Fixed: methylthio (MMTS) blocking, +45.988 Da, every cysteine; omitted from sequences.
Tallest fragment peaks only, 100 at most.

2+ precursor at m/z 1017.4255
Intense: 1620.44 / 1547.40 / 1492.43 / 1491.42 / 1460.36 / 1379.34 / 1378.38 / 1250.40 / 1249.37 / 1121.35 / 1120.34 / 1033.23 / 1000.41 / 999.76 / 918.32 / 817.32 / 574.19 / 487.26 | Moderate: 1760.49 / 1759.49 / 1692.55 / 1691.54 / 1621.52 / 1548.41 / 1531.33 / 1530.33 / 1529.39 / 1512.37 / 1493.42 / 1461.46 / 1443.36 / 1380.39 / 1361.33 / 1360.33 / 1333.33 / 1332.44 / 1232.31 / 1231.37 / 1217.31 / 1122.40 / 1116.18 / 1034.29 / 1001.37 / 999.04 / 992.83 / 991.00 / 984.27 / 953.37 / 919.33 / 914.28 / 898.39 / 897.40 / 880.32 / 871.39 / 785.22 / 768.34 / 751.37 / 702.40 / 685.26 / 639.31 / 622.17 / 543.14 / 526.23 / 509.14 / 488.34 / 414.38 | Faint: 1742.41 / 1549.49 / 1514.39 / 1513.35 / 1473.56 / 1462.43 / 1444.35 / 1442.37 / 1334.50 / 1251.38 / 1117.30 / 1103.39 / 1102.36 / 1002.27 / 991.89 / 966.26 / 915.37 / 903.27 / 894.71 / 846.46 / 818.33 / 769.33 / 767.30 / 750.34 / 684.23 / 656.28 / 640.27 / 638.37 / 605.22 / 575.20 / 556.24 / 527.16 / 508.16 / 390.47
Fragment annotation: 487.26 [y4], 574.19 [y5], 702.40 [y6], 817.32 [y7], 918.32 [y8], 1033.23 [y9], 1120.34 [y10], 1249.37 [y11], 1378.38 [y12], 1491.42 [y13], 1620.44 [y14], 1691.54 [y15], 846.46 [y15²⁺], 903.27 [y16²⁺], 543.14 [b5], 656.28 [b6], 785.22 [b7], 914.28 [b8], 1116.18 [b10], 1217.31 [b11], 1332.44 [b12], 1460.36 [b13], 1547.40 [b14], 1759.49 [b16], 684.23 [y6-H2O], 685.26 [y6-NH3], 508.16 [y9-H2O²⁺], 1102.36 [y10-H2O], 1231.37 [y11-H2O], 1232.31 [y11-NH3], 1360.33 [y12-H2O], 1361.33 [y12-NH3], 1473.56 [y13-H2O], 526.23 [b5-NH3], 638.37 [b6-H2O], 639.31 [b6-NH3], 767.30 [b7-H2O], 768.34 [b7-NH3], 897.40 [b8-NH3], 984.27 [b9-NH3], 1442.37 [b13-H2O], 1443.36 [b13-NH3], 1529.39 [b14-H2O], 1530.33 [b14-NH3], 1742.41 [b16-NH3], 488.34 [y4 M+1], 575.20 [y5 M+1], 640.27 [b6-NH3 M+1], 769.33 [b7-NH3 M+1], 818.33 [y7 M+1], 898.39 [b8-NH3 M+1], 915.37 [b8 M+1], 919.33 [y8 M+1], 1034.29 [y9 M+1], 1117.30 [b10 M+1], 1121.35 [y10 M+1], 1250.40 [y11 M+1], 1333.33 [b12 M+1], 1379.34 [y12 M+1], 1444.35 [b13-NH3 M+1], 1461.46 [b13 M+1], 1492.43 [y13 M+1], 1531.33 [b14-NH3 M+1], 1548.41 [b14 M+1], 1621.52 [y14 M+1], 1692.55 [y15 M+1], 1760.49 [b16 M+1]
Match: NNNAELEESDTDQSPDQK
Posterior probability: 0.99
PTMs: none | Chemical formula: C79H124N24O39 | Theoretical neutral mass: 2032.8458 Da | Intensity explained: 80% | Backbone bonds with an ion: 14 of 17 | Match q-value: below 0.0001 | Taxon: Bemisia tabaci | Precursor neutral mass: 2032.836 Da

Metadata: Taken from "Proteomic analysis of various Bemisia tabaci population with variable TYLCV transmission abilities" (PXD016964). Taxon: Bemisia tabaci. Proteolytic enzyme: trypsin. Measurements were performed with LTQ Orbitrap Velos as the instrument. Low-resolution MS/MS; allow 0.5 m/z on fragment masses.